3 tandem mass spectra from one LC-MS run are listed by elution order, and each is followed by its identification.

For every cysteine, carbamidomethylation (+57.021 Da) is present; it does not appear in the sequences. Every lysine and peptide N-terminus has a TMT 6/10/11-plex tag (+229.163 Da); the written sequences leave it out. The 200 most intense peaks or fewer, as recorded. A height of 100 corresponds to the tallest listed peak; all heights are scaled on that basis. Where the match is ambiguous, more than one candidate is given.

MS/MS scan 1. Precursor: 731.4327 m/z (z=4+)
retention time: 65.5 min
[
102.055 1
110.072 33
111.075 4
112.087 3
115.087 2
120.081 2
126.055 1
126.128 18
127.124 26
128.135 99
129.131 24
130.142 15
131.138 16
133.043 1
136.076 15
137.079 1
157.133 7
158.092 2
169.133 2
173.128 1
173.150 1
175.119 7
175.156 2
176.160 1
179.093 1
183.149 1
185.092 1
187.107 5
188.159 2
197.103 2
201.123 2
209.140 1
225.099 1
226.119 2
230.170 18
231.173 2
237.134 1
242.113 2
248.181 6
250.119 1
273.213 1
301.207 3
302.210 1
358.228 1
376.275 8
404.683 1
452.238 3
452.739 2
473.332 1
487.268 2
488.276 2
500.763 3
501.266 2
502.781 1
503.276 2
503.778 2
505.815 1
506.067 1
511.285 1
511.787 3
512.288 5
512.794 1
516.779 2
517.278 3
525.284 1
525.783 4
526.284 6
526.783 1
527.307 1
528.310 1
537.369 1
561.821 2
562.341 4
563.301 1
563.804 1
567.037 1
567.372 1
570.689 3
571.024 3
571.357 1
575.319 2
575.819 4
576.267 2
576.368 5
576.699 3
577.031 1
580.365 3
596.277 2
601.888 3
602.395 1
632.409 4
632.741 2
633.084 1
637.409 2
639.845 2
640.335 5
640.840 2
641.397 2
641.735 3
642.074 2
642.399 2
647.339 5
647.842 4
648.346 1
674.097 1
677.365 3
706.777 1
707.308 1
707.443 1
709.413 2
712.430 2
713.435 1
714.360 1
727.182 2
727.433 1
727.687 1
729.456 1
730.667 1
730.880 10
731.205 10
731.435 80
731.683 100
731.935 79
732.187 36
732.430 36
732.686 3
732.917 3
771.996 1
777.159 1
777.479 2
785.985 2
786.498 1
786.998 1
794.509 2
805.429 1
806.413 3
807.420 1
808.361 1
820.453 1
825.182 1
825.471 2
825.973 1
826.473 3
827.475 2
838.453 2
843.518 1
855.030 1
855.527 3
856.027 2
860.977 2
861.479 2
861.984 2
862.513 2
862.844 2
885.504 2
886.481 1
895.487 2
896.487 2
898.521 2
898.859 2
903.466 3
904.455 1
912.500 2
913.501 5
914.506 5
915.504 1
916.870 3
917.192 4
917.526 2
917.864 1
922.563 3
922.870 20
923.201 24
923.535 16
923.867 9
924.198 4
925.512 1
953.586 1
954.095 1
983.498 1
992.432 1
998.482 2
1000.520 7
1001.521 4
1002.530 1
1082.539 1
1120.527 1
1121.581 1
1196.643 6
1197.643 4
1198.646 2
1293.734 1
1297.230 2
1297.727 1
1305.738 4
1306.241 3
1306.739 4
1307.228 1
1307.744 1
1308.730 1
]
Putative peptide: KKEEAPSLRPVPPPISGGGYR
Confidence in the match: near certain
Calculated monoisotopic mass: 2921.7059 Da
Matched intensity: 59%
From protein: Fibrinogen beta chain (FGB, P02676)
Fragment matches: y1 = 175.119, y6 = 596.277, y8 = 806.413, y9 = 903.466, y9^2+ = 452.238, y10 = 1000.520, y10^2+ = 500.763, y12 = 1196.643, y17^2+ = 860.977, b3^2+ = 537.369, b4^2+ = 601.888, b5^2+ = 637.409, b7^2+ = 729.456, b8^2+ = 785.985, b9^3+ = 576.368, b11^3+ = 641.735, b18^3+ = 843.518, b19^3+ = 862.513, b20^3+ = 916.870, y1-NH3 = 158.092, y10-NH3 = 983.498, b8-NH3^2+ = 777.479, b9-H2O^2+ = 855.030, b9-NH3^2+ = 855.527, b11-NH3^2+ = 953.586, parent-NH3^4+ = 727.182, parent^4+ = 731.435, E immonium = 102.055, R-NH3 immonium = 112.087, Y immonium = 136.076, tag ion = 230.170, reporter ion = 126.128, reporter ion = 127.124, reporter ion = 128.135, reporter ion = 129.131, reporter ion = 130.142, reporter ion = 131.138, Y immonium isotope = 137.079, tag ion isotope = 231.173, y9^2+ isotope = 452.739, y10^2+ isotope = 501.266, b9^3+ isotope = 576.699, b9^3+ 2nd isotope = 577.031, b4^2+ isotope = 602.395, b11^3+ isotope = 642.074, parent-NH3^4+ isotope = 727.433, parent-NH3^4+ 2nd isotope = 727.687, parent^4+ isotope = 731.683, parent^4+ 2nd isotope = 731.935, parent^4+ 3rd isotope = 732.187, y8 isotope = 807.420, b9-NH3^2+ isotope = 856.027, y17^2+ isotope = 861.479, y17^2+ 2nd isotope = 861.984, b19^3+ isotope = 862.844, b11-NH3^2+ isotope = 954.095, y10 isotope = 1001.521, y10 2nd isotope = 1002.530, y12 isotope = 1197.643, y12 2nd isotope = 1198.646

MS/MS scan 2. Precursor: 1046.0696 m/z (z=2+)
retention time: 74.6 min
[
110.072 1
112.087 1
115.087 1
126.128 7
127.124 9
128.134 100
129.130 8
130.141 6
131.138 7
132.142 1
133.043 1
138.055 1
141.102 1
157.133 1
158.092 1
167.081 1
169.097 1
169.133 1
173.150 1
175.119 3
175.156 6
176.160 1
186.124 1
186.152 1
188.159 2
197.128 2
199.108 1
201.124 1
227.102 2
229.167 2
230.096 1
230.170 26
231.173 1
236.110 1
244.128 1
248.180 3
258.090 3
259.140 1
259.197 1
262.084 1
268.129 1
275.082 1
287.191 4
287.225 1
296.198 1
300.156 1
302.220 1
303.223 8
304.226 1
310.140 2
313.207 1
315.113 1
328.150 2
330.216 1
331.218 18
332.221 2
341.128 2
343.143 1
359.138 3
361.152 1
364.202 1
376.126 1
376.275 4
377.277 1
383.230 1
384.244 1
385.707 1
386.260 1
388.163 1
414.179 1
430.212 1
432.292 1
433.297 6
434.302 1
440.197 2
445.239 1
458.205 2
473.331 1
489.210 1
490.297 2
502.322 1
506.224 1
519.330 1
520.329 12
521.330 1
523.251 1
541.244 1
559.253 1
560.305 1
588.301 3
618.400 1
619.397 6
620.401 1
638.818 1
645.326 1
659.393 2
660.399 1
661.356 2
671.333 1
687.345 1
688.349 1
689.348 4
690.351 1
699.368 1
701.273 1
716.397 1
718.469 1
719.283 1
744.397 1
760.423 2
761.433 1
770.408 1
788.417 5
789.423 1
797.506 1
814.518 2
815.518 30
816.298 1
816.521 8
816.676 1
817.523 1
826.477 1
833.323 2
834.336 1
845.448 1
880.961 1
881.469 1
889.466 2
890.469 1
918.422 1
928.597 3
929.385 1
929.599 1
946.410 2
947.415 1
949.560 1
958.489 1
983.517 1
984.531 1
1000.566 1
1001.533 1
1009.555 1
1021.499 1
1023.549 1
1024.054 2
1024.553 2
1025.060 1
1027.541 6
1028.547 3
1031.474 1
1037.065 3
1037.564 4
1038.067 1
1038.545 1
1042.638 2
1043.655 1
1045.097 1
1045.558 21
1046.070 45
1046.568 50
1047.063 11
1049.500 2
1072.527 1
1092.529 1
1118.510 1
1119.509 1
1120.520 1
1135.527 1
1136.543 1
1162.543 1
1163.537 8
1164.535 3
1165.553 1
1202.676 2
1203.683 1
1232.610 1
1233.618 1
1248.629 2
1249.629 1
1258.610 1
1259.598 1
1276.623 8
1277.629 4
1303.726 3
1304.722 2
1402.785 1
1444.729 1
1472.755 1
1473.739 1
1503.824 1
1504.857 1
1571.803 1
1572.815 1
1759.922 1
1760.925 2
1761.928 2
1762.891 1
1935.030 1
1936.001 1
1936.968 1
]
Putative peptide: TPCTVTCNIPVVSGK
Confidence in the match: near certain
Calculated monoisotopic mass: 2090.1270 Da
Matched intensity: 80%
From protein: Fibrinogen beta chain (FGB, P02676)
Fragment matches: y1 = 376.275, y2 = 433.297, y3 = 520.329, y4 = 619.397, y5 = 718.469, y6 = 815.518, y7 = 928.597, y8 = 1042.638, y9 = 1202.676, y10 = 1303.726, y11 = 1402.785, y14 = 1760.925, y14^2+ = 880.961, b1 = 331.218, b3 = 588.301, b4 = 689.348, b5 = 788.417, b6 = 889.466, b7 = 1049.500, b8 = 1163.537, b9 = 1276.623, b11 = 1472.755, b12 = 1571.803, y3-H2O = 502.322, y6-H2O = 797.506, b4-H2O = 671.333, b5-H2O = 770.408, b9-H2O = 1258.610, b9-NH3 = 1259.598, a1 = 303.223, a3 = 560.305, a4 = 661.356, a5 = 760.423, a7 = 1021.499, a9 = 1248.629, parent-H2O^2+ = 1037.065, parent^2+ = 1046.070, int. PV-CO = 169.133, int. PV = 197.128, int. TV = 201.124, int. PC-CO = 230.096, int. VSG = 244.128, int. PC = 258.090, int. CT = 262.084, int. CN = 275.082, int. PVV = 296.198, int. PCT-H2O = 341.128, int. CTV-H2O = 343.143, int. PCT = 359.138, int. CTV = 361.152, int. TCN = 376.126, int. PVVS = 383.230, int. CNI = 388.163, int. PCTV = 458.205, int. TCNI = 489.210, int. PCTVT = 559.253, int. PCTVTC = 719.283, C(cam) immonium = 133.043, tag ion = 230.170, reporter ion = 126.128, reporter ion = 127.124, reporter ion = 128.134, reporter ion = 129.130, reporter ion = 130.141, reporter ion = 131.138, reporter ion isotope = 132.142, tag ion isotope = 231.173, a1 isotope = 304.226, b1 isotope = 332.221, y1 isotope = 377.277, y2 isotope = 434.302, y3 isotope = 521.330, y4 isotope = 620.401, b4 isotope = 690.351, a5 isotope = 761.433, b5 isotope = 789.423, y6 isotope = 816.521, y6 2nd isotope = 817.523, y14^2+ isotope = 881.469, b6 isotope = 890.469, y7 isotope = 929.599, parent-H2O^2+ isotope = 1037.564, parent-H2O^2+ 2nd isotope = 1038.067, parent^2+ isotope = 1046.568, parent^2+ 2nd isotope = 1047.063, b8 isotope = 1164.535, y9 isotope = 1203.683, a9 isotope = 1249.629, b9 isotope = 1277.629, y10 isotope = 1304.722, b12 isotope = 1572.815, y14 isotope = 1761.928

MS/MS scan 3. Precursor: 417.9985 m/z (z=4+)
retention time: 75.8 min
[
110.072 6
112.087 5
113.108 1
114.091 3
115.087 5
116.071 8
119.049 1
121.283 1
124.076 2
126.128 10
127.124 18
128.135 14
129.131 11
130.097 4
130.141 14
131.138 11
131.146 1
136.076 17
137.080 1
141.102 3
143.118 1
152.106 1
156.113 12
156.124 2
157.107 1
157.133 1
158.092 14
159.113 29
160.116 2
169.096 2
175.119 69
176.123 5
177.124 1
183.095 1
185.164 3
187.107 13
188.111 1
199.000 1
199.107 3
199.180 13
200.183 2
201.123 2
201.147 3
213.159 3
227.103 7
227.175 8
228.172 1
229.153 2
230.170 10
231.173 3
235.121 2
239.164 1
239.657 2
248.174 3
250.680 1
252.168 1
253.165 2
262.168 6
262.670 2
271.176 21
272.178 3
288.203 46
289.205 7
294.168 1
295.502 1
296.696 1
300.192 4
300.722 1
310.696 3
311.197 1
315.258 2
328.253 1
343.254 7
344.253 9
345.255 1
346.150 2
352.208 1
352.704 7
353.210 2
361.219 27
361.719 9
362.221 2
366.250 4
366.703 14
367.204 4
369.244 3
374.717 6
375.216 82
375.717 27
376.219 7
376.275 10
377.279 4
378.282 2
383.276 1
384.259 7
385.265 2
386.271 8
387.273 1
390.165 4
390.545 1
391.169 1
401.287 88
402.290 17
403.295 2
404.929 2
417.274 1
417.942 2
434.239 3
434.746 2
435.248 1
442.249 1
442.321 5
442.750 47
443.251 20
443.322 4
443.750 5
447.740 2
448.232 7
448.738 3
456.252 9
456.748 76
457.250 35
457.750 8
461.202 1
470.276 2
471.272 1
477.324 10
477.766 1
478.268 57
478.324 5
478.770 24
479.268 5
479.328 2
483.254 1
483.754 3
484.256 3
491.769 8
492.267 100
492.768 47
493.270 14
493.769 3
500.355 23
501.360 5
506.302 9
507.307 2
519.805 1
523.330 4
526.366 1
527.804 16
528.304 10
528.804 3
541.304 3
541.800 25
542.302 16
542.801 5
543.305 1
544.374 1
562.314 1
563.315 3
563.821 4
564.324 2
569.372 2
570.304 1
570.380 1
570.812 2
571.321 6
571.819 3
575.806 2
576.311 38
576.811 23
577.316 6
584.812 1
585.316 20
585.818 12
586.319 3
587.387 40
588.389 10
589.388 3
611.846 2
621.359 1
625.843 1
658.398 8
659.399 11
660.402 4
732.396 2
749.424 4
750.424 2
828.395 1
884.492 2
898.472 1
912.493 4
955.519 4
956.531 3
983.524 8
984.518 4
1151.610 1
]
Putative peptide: RHPEYAVSVLLR
Confidence in the match: near certain
Calculated monoisotopic mass: 1667.9674 Da
Matched intensity: 72%
From protein: Albumin (ALB, P02769)
Fragment matches: y1 = 175.119, y2 = 288.203, y3 = 401.287, y3^2+ = 201.147, y4 = 500.355, y4^2+ = 250.680, y5 = 587.387, b1 = 386.271, b2 = 523.330, b2^2+ = 262.168, b3^2+ = 310.696, b4 = 749.424, b4^2+ = 375.216, b5 = 912.493, b5^2+ = 456.748, b6 = 983.524, b6^2+ = 492.267, b7^2+ = 541.800, b8^2+ = 585.316, b8^3+ = 390.545, y1-H2O = 157.107, y1-NH3 = 158.092, y2-NH3 = 271.176, y3-H2O = 383.276, y3-NH3 = 384.259, y5-H2O = 569.372, b2-NH3 = 506.302, b2-H2O^2+ = 253.165, b4-NH3 = 732.396, b4-NH3^2+ = 366.703, b5-H2O^2+ = 447.740, b5-NH3^2+ = 448.232, b6-NH3^2+ = 483.754, b8-H2O = 1151.610, b8-H2O^2+ = 576.311, b9-H2O^2+ = 625.843, a5 = 884.492, int. VS-CO = 159.113, int. VS-H2O = 169.096, int. VL-CO = 185.164, int. VS = 187.107, int. PE-CO = 199.107, int. LL-CO = 199.180, int. VL = 213.159, int. PE = 227.103, int. LL = 227.175, int. HP = 235.121, int. SVL = 300.192, int. PEY = 390.165, int. PEYA = 461.202, H immonium = 110.072, R-NH3 immonium = 112.087, Y immonium = 136.076, tag ion = 230.170, reporter ion = 126.128, reporter ion = 127.124, reporter ion = 128.135, reporter ion = 129.131, reporter ion = 130.141, reporter ion = 131.138, reporter ion = 131.146, Y immonium isotope = 137.080, int. VS-CO isotope = 160.116, y1 isotope = 176.123, y1 2nd isotope = 177.124, int. VS isotope = 188.111, int. LL-CO isotope = 200.183, tag ion isotope = 231.173, b2^2+ isotope = 262.670, y2-NH3 isotope = 272.178, y2 isotope = 289.205, b3^2+ isotope = 311.197, b4-NH3^2+ isotope = 367.204, b4^2+ isotope = 375.717, b4^2+ 2nd isotope = 376.219, y3-NH3 isotope = 385.265, b1 isotope = 387.273, int. PEY isotope = 391.169, y3 isotope = 402.290, y3 2nd isotope = 403.295, b5-NH3^2+ isotope = 448.738, b5^2+ isotope = 457.250, b5^2+ 2nd isotope = 457.750, b6-NH3^2+ isotope = 484.256, b6^2+ isotope = 492.768, b6^2+ 2nd isotope = 493.270, b6^2+ 3rd isotope = 493.769, y4 isotope = 501.360, b2-NH3 isotope = 507.307, b7^2+ isotope = 542.302, b7^2+ 2nd isotope = 542.801, b7^2+ 3rd isotope = 543.305, y5-H2O isotope = 570.380, b8-H2O^2+ isotope = 576.811, b8-H2O^2+ 2nd isotope = 577.316, b8^2+ isotope = 585.818, b8^2+ 2nd isotope = 586.319, y5 isotope = 588.389, y5 2nd isotope = 589.388, b4 isotope = 750.424

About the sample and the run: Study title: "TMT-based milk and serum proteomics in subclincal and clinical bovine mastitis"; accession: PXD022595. The sample derives from Bos taurus. The digesting enzyme was trypsin. What were the spectra measured on? Q Exactive.